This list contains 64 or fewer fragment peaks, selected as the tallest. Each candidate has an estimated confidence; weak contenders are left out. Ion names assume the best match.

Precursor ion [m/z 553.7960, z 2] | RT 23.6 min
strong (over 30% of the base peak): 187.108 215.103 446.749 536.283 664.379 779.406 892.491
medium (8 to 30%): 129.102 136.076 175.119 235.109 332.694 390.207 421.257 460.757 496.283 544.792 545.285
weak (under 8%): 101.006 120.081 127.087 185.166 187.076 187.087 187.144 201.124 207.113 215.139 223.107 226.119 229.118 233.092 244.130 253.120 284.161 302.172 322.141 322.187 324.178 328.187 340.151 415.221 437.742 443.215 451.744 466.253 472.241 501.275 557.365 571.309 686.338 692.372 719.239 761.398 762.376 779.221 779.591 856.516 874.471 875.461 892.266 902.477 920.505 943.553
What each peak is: 175.119 is y1; 322.187 is y2; 421.257 is y3; 536.283 is y4; 664.379 is y5; 332.694 is y5²⁺; 779.406 is y6; 390.207 is y6²⁺; 892.491 is y7; 446.749 is y7²⁺; 496.283 is y8²⁺; 215.103 is b2; 328.187 is b3; 443.215 is b4; 571.309 is b5; 686.338 is b6; 324.178 is y5-NH3²⁺; 761.398 is y6-H2O; 762.376 is y6-NH3; 875.461 is y7-NH3; 437.742 is y7-H2O²⁺; 187.108 is a2; 415.221 is a4; 544.792 is prec-H2O²⁺; 545.285 is prec-NH3²⁺; 201.124 is internal LD-CO; 229.118 is internal LD; 244.130 is internal DK; 472.241 is internal LDKD; 120.081 is imm F
Shortlist: {"DVLDKDVFR": 0.99}
Elemental formula: C49H79N13O16; Calculated monoisotopic mass: 1105.5768 Da; Precursor error: +0.6 ppm; Cleavages seen: 8 of 8; Protein's organism: Methanococcus maripaludis; Neutral mass: 1105.577 Da

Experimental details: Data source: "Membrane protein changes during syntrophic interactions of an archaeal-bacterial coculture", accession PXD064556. Species in the dataset: Nitratidesulfovibrio vulgaris str. Hildenborough and Methanococcus maripaludis S2. The study examines how membrane proteins change when the methanogenic archaeon Methanococcus maripaludis grows in syntrophic coculture with the bacterium Desulfovibrio vulgaris. Monocultures of each partner and cocultures were grown anaerobically in CCMA medium to stationary phase, in 5 biological replicates each, and analysed by label-free proteomics. Recorded for this sample: treatment: monoculture; material: whole cells; medium: CCMA medium, anaerobic, 37 °C; time: stationary phase. The protease used was trypsin. Acquisition details: instrument Orbitrap Exploris 480, fragmentation HCD.